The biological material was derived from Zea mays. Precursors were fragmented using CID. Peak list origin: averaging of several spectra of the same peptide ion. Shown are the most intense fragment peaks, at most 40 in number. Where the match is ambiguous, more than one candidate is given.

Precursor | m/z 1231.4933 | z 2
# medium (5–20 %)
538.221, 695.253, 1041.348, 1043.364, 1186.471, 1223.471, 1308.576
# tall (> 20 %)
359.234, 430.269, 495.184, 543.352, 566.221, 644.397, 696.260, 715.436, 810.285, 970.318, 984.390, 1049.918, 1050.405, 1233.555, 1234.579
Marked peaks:
| m/z | ion |
|---|---|
| 359.234 | y(3) |
| 430.269 | y(4) |
| 543.352 | y(5) |
| 644.397 | y(6) |
| 715.436 | y(7) |
| 984.390 | y(18)^2 |
| 1049.918 | y(19)^2 |
| 495.184 | b(4) |
| 566.221 | b(5) |
| 695.253 | b(6) |
| 810.285 | b(7) |
| 970.318 | b(8) |
| 1041.348 | b(9) |
| 538.221 | a(5) |
| 1050.405 | y(19)^2 M+1 |
Possible peptides: {"AYEMAEDC(+57.02)ADDDDDMATIAALR": "99%"}
Modifications: carbamidomethylation on C8
Calculated mass: 2460.9720 Da
Matched intensity: 75%
Bond coverage: 12 of 21